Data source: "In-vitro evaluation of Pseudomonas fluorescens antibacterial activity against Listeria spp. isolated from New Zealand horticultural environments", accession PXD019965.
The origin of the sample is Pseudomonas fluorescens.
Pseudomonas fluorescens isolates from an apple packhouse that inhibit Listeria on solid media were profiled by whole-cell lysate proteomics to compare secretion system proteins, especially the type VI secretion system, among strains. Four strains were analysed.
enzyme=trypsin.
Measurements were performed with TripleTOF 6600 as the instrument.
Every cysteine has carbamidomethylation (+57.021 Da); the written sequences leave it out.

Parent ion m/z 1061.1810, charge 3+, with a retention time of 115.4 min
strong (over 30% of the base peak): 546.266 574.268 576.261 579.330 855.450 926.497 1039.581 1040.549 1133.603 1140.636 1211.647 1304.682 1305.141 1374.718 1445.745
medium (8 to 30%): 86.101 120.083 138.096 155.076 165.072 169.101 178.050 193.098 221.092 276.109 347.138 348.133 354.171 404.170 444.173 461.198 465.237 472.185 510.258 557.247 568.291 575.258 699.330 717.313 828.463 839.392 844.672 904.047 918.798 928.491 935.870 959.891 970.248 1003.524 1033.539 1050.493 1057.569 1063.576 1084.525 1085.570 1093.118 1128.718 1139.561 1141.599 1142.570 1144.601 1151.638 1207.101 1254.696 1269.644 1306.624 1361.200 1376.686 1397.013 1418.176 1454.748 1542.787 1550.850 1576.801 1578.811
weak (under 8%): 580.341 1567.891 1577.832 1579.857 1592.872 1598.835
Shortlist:
* M[Oxidation]QAGGLPINWGYAETMAYATLAFEGHPIR 90%
PTMs: oxidation on M1; Formula: C144H213N37O41S2; Calculated monoisotopic mass: 3180.5161 Da; Mass error: +1.6 ppm; Intensity explained: 34%; Bonds covered: 13 of 28; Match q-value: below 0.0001; Precursor neutral mass: 3180.521 Da; Order not shown by the fragments: M1-A3, P7-W10, G11-T15, F23-E24, G25-R29
Interpreted peaks:
y11	1211.65
b6	574.27
y13	1445.75
y7	855.45
y8	926.50
y9	1039.58
y10	1140.64
y5	579.33
y12	1374.72
y26^2	1418.18
y14	1576.80
b10	1084.53
internal PINWG	568.29
b6-17	557.25
y24^2	1361.20
imm F	120.08
b3	347.14